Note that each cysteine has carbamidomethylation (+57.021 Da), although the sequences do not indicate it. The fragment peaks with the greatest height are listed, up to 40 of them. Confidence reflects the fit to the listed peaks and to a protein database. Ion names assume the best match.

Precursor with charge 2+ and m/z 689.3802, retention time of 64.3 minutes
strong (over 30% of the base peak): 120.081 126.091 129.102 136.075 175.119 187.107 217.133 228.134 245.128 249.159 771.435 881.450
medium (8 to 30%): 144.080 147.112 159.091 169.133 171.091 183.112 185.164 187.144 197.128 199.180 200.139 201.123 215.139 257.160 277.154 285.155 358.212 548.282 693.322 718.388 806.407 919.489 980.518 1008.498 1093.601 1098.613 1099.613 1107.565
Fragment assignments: imm F = 120.08 | imm Y = 136.08 | y1 = 175.12 | a4 = 257.16 | b4 = 285.16 | y4 = 548.28 | y6 = 718.39 | y7 = 881.45 | y8 = 980.52 | y9 = 1093.60
Best candidate: AGGVLVYGIPEFR (near certain, 99%)
Formula: C65H100N16O17
Calculated monoisotopic mass: 1376.7452 Da
Mass error: +0.4 ppm
Bonds covered: 6 of 12
Measured neutral mass: 1376.746 Da
Order not fixed by the main ion series: A1-V4, G8-I9, P10-F12

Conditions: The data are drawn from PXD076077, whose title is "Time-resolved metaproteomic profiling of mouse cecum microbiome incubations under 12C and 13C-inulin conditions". Digestion of the proteins employed trypsin. Instrument = Orbitrap Fusion; fragmentation = HCD.